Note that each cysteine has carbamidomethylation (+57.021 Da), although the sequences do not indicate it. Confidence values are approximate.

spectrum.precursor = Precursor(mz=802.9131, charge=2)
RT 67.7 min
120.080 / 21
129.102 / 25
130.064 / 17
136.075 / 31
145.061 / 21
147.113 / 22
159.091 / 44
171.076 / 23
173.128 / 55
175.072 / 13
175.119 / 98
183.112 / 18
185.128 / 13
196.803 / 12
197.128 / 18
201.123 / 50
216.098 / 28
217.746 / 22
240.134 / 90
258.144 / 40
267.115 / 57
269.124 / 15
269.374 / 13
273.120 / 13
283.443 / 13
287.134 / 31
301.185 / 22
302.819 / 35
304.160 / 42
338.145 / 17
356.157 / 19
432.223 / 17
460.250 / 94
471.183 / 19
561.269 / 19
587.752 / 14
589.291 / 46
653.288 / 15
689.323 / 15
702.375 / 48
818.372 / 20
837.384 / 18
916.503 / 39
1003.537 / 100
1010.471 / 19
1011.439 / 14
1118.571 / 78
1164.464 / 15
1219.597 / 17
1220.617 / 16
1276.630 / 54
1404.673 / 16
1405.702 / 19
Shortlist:
* ISGAGTDSITIEGVER, 99%
Mods: none | Formula: C66H113N19O27 | Error: +3.9 ppm | From protein: UDP-N-acetylglucosamine 1-carboxyvinyltransferase (murA, B4EXL1) | Position in protein: 205-220 | Neutral mass: 1603.812 Da | Order taken from the database: I1-S2, I9-T10, G13-V14
Peak identities:
1003.537 y9
175.119 y1
460.250 y4
240.134 b3-H2O
1118.571 y10
173.128 a2
1276.630 y12
201.123 b2
702.375 y6
589.291 y5
304.160 y2
258.144 b3
916.503 y8
287.134 y2-NH3
216.098 internal SGA
145.061 internal SG
183.112 b2-H2O
1219.597 y11
1404.673 y14
273.120 internal SGAG

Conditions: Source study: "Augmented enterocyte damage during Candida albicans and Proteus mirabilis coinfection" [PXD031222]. The study's record names Candida albicans and Proteus mirabilis HI4320. Recorded for this sample: strain: HI4320; medium: KBM cell culture medium; treatment: none (unconditioned medium); time: 5 h. The digesting enzyme was trypsin. MS/MS acquired on Q Exactive HF.